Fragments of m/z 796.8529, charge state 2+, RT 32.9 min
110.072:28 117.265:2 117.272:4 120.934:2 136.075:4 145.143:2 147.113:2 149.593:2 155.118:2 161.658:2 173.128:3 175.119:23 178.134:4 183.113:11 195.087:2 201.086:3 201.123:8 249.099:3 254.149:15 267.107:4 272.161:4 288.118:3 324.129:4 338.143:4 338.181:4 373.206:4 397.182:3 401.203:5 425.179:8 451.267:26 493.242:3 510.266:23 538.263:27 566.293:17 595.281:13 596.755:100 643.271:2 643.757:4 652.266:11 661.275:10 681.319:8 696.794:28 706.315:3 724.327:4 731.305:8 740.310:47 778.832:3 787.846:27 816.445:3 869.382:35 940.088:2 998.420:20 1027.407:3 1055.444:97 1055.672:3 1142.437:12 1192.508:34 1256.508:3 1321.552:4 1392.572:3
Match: ISAEHGEGMDDLYR (prob. 99%)
PTMs: none
Formula: C66H101N19O25S
Error: -1.5 ppm
Backbone bonds with an ion: 12 of 13
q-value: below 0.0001
Organism: Paracoccus denitrificans
Measured neutral mass: 1591.691 Da
Fragment assignments:
175.119	y1
338.181	y2
451.267	y3
566.293	y4
681.319	y5
869.382	y7
998.420	y8
1055.444	y9
1192.508	y10
596.755	y10²⁺
1321.552	y11
661.275	y11²⁺
1392.572	y12
696.794	y12²⁺
740.310	y13²⁺
201.123	b2
272.161	b3
401.203	b4
538.263	b5
595.281	b6
724.327	b7
1027.407	b10
1142.437	b11
652.266	y11-H2O²⁺
731.305	y13-H2O²⁺
183.113	b2-H2O
254.149	b3-H2O
706.315	b7-H2O
173.128	a2
373.206	a4
510.266	a5
787.846	parent-H2O²⁺
195.087	HG internal
201.086	AE internal
249.099	EH-H2O internal
267.107	EH internal
288.118	SAE internal
324.129	EHG internal
338.143	AEH internal
425.179	SAEH internal
110.072	Imm-H
136.075	Imm-Y

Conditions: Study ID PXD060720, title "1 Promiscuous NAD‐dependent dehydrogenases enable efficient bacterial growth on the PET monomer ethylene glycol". Derived from Paracoccus denitrificans SD1. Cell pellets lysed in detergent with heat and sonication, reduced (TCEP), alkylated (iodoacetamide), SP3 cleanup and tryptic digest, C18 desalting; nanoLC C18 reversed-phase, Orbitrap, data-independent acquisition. Conditions of this sample: material: cells. Cleaved with trypsin. Instrument = Orbitrap Exploris 480; fragmentation = HCD.